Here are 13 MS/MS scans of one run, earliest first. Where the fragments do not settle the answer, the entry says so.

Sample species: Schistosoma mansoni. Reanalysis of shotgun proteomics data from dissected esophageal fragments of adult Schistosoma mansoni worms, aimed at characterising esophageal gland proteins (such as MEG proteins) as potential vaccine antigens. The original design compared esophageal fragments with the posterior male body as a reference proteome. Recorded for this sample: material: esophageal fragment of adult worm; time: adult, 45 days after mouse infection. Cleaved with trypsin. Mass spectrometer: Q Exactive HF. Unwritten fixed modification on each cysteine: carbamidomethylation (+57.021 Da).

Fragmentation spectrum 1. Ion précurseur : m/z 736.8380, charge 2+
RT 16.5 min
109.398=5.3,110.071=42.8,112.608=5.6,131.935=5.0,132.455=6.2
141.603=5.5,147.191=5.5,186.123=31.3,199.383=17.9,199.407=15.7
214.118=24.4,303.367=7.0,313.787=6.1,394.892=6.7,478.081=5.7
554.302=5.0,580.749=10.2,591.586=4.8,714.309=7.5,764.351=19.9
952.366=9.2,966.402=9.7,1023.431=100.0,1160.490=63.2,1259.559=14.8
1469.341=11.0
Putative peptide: NVVHGSDSTESANR
Conf.: 0.90
Backbone bonds with an ion: 5 of 13; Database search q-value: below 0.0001
Labelled peaks: 110.071: H immonium; 186.123: a2; 214.118: b2; 580.749: y11(2+); 764.351: y7; 966.402: y9; 1023.431: y10; 1160.490: y11; 1259.559: y12

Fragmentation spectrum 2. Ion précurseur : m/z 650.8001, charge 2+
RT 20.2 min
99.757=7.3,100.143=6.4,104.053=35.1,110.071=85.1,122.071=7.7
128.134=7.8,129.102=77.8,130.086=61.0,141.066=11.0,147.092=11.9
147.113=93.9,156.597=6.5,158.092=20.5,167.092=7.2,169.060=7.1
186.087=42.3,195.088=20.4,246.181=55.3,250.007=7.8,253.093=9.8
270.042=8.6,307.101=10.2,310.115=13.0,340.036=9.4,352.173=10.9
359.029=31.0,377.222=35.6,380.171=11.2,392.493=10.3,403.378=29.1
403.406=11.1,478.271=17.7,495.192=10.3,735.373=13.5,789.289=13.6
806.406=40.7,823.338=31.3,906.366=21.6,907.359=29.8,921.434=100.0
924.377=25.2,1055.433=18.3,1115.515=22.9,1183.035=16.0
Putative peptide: NAGHDAQETMVK
Conf.: 0.99
Backbone bonds with an ion: 8 of 11; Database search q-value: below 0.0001
Labelled peaks: 104.053: M immonium; 110.071: H immonium; 129.102: y1-H2O; 130.086: y1-NH3; 147.113: y1; 158.092: a2; 167.092: internal-GH-CO; 169.060: b2-NH3; 186.087: b2; 195.088: internal-GH; 246.181: y2; 253.093: internal-HD; 310.115: internal-GHD; 352.173: a4; 377.222: y3; 380.171: b4; 478.271: y4; 495.192: b5; 735.373: y6; 806.406: y7; 823.338: b8; 906.366: b9-H2O; 907.359: b9-NH3; 921.434: y8; 924.377: b9; 1055.433: b10; 1115.515: y10

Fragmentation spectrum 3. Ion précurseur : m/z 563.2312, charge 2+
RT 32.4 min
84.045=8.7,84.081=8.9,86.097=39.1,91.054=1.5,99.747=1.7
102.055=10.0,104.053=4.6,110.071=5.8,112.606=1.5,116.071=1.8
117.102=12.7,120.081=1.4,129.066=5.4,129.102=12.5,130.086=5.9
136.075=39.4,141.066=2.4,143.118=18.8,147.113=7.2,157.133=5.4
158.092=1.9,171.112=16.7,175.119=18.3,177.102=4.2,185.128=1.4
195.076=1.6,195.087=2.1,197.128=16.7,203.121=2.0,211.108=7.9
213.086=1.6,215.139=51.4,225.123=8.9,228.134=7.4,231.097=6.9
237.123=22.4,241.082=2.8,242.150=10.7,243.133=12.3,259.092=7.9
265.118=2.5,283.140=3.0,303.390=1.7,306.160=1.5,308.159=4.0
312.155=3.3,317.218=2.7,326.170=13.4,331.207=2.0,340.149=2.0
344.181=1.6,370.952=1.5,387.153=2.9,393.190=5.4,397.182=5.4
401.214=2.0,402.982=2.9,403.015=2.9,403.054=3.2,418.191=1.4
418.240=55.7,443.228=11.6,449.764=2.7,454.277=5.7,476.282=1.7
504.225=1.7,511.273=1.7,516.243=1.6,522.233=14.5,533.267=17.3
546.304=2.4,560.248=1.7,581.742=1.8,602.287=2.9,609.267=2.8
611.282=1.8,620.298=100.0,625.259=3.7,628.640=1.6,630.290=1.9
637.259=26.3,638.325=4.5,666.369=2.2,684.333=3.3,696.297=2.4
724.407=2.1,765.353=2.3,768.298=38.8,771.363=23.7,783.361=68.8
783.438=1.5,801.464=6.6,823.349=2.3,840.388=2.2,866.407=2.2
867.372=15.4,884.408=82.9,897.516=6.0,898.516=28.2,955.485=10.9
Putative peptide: EEVMDESMR
Conf.: 0.99
Backbone bonds with an ion: 7 of 8; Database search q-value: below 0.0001
Labelled peaks: 84.045: E-H2O immonium; 102.055: a1; 104.053: M immonium; 158.092: y1-NH3; 175.119: y1; 231.097: a2; 241.082: b2-H2O; 259.092: b2; 306.160: y2; 340.149: b3-H2O; 393.190: y3; 504.225: y4-H2O; 522.233: y4; 637.259: y5; 768.298: y6; 867.372: y7
Looks chimeric with: GLALSDDHGIK (2+), giving 147.113: y1; 171.112: b2; 242.150: b3; 317.218: y3; 454.277: y4; 684.333: y6; 771.363: y7; 955.485: y9

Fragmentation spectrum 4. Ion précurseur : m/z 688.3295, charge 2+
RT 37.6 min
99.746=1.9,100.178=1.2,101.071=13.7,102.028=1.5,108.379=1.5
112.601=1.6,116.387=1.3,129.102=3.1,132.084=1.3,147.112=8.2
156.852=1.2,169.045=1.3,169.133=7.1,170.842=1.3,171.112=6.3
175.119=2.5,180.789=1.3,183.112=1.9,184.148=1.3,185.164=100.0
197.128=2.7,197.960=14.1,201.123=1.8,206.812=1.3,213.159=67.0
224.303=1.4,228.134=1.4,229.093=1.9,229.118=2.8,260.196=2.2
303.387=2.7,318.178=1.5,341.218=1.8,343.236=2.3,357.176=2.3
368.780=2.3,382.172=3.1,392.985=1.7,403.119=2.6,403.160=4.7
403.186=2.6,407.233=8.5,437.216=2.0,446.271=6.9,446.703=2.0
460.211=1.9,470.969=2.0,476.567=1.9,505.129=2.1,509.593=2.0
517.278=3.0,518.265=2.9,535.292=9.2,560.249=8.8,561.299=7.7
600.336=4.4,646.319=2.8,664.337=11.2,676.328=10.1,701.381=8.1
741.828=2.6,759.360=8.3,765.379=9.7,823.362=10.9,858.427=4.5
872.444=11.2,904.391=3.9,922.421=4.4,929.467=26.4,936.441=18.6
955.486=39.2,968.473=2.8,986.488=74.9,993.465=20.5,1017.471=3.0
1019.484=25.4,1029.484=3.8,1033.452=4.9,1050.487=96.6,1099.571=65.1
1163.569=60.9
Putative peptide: IDQPVM(ox)DDLSAR
Conf.: 0.90
Backbone bonds with an ion: 8 of 11; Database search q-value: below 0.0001
Labelled peaks: 101.071: Q immonium; 175.119: y1; 201.123: a2; 229.118: b2; 357.176: b3; 446.271: y4; 535.292: b5-H2O; 561.299: y5; 676.328: y6; 759.360: y7-CH4SO; 823.362: y7; 858.427: y8-CH4SO; 922.421: y8; 955.486: y9-CH4SO; 1019.484: y9
Looks chimeric with: IVLGGGNTEQM(ox)LK (2+), giving 147.112: y1; 213.159: b2; 260.196: y2; 407.233: y3; 664.337: y5; 765.379: y6; 936.441: y8; 993.465: y9; 1050.487: y10; 1163.569: y11

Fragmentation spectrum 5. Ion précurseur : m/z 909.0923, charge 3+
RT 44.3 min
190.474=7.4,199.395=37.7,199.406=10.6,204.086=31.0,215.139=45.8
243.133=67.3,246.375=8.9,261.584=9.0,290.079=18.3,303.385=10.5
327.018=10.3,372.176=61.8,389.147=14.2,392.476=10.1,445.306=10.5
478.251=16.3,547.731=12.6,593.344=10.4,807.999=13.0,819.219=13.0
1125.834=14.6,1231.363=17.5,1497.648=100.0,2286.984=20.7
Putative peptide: LEEIQVCEVKPYEESYNHTETK
Conf.: 0.60
Labelled peaks: 215.139: a2; 243.133: b2; 290.079: internal-CE; 372.176: b3; 389.147: internal-VCE; 478.251: y4; 1497.648: y12

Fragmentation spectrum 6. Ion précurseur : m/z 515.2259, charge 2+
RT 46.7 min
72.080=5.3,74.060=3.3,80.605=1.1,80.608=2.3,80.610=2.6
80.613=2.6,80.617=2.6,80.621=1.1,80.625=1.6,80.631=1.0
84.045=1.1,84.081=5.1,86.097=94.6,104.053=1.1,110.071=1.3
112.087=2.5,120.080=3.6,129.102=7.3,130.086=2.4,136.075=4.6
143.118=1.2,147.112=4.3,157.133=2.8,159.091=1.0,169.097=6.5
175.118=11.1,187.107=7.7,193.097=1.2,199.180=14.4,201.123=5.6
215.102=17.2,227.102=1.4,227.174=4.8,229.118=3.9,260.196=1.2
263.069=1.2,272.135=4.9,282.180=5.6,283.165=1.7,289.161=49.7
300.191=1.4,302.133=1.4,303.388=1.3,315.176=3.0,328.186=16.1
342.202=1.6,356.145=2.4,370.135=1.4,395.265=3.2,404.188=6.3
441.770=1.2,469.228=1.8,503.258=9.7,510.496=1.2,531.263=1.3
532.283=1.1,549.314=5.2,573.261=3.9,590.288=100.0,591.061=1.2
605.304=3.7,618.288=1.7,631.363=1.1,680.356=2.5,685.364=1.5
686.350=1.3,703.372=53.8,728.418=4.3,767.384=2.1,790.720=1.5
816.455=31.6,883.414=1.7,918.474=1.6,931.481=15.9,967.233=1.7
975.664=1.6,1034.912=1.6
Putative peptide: M(ox)DSMNLFR
Conf.: 0.95
Backbone bonds with an ion: 4 of 7; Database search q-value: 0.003
Labelled peaks: 86.097: L/I immonium; 104.053: M immonium; 112.087: R-NH3 immonium; 120.080: F immonium; 175.118: y1; 263.069: b2; 532.283: y4-NH3; 549.314: y4; 680.356: y5; 767.384: y6
Looks chimeric with: VDLLSVDNR (2+), giving 215.102: b2; 289.161: y2; 328.186: b3; 404.188: y3; 503.258: y4; 590.288: y5; 703.372: y6; 816.455: y7; 931.481: y8

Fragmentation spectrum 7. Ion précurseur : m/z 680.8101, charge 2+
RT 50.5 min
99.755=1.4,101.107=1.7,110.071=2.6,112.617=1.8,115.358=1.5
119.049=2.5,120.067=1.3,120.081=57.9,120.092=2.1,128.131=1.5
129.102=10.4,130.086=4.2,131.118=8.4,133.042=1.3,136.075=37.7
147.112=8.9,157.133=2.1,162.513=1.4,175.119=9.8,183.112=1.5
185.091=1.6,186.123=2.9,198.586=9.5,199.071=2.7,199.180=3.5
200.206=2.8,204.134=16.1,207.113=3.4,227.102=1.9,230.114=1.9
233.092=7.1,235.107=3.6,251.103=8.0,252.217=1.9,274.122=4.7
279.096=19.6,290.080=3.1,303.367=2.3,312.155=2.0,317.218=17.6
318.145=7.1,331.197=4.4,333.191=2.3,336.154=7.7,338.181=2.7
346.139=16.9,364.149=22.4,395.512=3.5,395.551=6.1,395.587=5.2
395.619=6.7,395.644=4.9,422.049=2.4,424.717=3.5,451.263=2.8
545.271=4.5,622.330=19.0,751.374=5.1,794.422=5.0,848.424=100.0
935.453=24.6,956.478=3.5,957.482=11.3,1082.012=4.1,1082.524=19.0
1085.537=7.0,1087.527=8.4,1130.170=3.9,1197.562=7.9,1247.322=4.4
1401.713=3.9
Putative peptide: YDFSPEGNIYR
Conf.: 0.99
Backbone bonds with an ion: 9 of 10; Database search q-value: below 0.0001
Labelled peaks: 120.081: F immonium; 136.075: Y immonium; 175.119: y1; 185.091: internal-SP; 207.113: internal-FS-CO; 227.102: internal-PE; 235.107: internal-FS; 251.103: a2; 279.096: b2; 338.181: y2; 424.717: y7(2+); 451.263: y3; 622.330: y5; 751.374: y6; 848.424: y7; 935.453: y8; 1082.524: y9; 1197.562: y10

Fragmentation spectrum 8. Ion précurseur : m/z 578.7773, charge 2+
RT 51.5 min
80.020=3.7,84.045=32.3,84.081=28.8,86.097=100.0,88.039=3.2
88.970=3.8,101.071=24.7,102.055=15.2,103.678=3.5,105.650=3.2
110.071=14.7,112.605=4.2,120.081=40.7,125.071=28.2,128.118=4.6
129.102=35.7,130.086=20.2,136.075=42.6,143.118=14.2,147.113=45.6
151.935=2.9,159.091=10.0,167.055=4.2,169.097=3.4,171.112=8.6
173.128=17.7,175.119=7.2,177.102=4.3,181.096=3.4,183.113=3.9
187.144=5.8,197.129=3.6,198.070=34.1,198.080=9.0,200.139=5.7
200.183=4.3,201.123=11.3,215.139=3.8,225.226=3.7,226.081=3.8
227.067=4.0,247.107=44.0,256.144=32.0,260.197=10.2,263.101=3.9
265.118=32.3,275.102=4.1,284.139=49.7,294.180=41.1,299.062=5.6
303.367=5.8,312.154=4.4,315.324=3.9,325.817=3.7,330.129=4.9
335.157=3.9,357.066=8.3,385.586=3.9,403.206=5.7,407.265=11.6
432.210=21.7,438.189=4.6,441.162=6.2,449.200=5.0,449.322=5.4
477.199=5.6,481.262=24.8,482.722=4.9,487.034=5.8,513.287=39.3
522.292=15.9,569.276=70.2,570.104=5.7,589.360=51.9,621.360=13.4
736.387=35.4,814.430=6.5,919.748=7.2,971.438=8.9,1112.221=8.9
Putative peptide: EYQDVDFLK
Conf.: 0.99
Backbone bonds with an ion: 6 of 8; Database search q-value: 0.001
Labelled peaks: 84.045: E-H2O immonium; 84.081: K-NH3 immonium; 86.097: L/I immonium; 88.039: D immonium; 101.071: Q immonium; 102.055: a1; 120.081: F immonium; 129.102: y1-H2O; 130.086: y1-NH3; 136.075: Y immonium; 147.113: y1; 260.197: y2; 265.118: a2; 275.102: b2-H2O; 330.129: internal-DVD; 407.265: y3; 477.199: internal-DVDF; 522.292: y4; 621.360: y5; 736.387: y6

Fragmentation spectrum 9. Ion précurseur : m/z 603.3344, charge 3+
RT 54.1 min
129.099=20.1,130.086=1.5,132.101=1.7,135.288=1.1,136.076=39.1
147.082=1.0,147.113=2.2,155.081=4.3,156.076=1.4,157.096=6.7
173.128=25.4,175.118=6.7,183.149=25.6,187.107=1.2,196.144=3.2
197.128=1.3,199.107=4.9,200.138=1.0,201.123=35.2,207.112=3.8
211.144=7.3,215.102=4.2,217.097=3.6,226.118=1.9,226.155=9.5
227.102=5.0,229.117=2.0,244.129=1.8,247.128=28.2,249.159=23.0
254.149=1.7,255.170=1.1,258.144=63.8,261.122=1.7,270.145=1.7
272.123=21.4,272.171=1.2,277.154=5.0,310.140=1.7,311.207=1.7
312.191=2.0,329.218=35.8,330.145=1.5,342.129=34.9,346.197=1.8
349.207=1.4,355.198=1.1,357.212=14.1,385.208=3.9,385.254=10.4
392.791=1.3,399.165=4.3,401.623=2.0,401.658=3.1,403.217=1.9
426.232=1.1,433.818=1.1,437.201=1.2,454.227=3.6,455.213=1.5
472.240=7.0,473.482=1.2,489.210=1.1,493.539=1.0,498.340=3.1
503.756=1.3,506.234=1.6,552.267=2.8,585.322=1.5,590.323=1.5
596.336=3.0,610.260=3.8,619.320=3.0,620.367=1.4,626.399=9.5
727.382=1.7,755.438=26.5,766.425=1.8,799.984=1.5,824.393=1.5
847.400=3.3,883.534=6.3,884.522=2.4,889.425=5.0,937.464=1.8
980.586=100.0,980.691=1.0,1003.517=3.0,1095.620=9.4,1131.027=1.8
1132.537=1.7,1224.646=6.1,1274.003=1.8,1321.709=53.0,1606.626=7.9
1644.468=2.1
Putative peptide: IYPLPEDPKEQLPIR
Conf.: 0.99
Backbone bonds with an ion: 11 of 14; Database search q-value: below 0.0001
Labelled peaks: 136.076: Y immonium; 175.118: y1; 249.159: a2; 277.154: b2; 342.129: internal-PED; 355.198: internal-PKE; 385.254: y3; 455.213: internal-LPED; 498.340: y4; 552.267: internal-PLPED; 596.336: internal-PKEQL; 626.399: y5; 755.438: y6; 766.425: y13(2+); 883.534: y7; 980.586: y8; 1095.620: y9; 1224.646: y10; 1321.709: y11

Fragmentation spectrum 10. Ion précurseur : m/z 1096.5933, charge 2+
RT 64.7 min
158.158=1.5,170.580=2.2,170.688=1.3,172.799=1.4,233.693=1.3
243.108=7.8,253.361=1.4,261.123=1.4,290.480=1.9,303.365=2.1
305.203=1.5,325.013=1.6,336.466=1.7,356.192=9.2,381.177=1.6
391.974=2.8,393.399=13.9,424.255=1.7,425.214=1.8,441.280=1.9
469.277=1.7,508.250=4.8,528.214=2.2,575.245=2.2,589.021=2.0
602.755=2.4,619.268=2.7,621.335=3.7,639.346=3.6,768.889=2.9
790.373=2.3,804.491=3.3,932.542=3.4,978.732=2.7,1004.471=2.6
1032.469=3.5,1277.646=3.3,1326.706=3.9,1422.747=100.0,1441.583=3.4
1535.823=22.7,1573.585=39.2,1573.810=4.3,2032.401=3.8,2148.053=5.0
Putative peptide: STIGGQLLPYTEQSSGSIIIK
Conf.: 0.60
Labelled peaks: 243.108: internal-GGQ; 261.123: internal-PY; 356.192: internal-IGGQ; 619.268: internal-PYTEQ; 639.346: b7-H2O; 804.491: y8; 932.542: y9; 1422.747: y13; 1535.823: y14

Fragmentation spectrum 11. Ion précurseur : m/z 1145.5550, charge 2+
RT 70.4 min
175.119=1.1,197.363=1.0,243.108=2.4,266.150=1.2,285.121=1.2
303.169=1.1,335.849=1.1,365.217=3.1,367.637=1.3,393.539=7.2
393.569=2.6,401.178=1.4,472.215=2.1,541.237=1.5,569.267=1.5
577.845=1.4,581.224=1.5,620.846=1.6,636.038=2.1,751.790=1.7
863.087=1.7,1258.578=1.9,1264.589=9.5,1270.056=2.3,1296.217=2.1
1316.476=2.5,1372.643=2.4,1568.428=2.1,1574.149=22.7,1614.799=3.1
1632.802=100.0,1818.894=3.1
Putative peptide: ASNQASVPGTIGEELATNPFMR
Conf.: 0.60
Labelled peaks: 175.119: y1; 243.108: internal-NQ; 401.178: b4; 472.215: b5; 541.237: b6-H2O; 1264.589: y11; 1614.799: y15-H2O; 1632.802: y15; 1818.894: y17

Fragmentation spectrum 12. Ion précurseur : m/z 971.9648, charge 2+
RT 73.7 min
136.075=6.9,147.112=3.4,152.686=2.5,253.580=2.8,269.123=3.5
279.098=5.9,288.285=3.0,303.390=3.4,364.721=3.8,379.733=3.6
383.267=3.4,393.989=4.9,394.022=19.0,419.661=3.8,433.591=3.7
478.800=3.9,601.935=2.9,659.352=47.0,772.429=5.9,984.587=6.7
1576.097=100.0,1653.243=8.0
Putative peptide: YDECLDYVLIPNGMIK
Conf.: 0.90
Backbone bonds with an ion: 5 of 15; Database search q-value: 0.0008
Labelled peaks: 136.075: Y immonium; 147.112: y1; 269.123: internal-PNG; 279.098: b2; 659.352: y6; 772.429: y7; 984.587: y9

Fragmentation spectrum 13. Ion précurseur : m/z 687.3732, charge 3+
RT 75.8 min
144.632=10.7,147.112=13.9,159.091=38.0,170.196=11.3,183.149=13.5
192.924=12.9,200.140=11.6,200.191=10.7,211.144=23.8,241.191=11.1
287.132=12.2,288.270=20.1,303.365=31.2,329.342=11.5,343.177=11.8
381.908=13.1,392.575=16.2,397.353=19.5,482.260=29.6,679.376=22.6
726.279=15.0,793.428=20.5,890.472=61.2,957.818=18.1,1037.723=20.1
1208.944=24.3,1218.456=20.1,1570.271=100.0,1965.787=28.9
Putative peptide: LIPIVGDTFVDPNFGTGAVK
Conf.: 0.60
Labelled peaks: 147.112: y1; 679.376: y7; 793.428: y8; 890.472: y9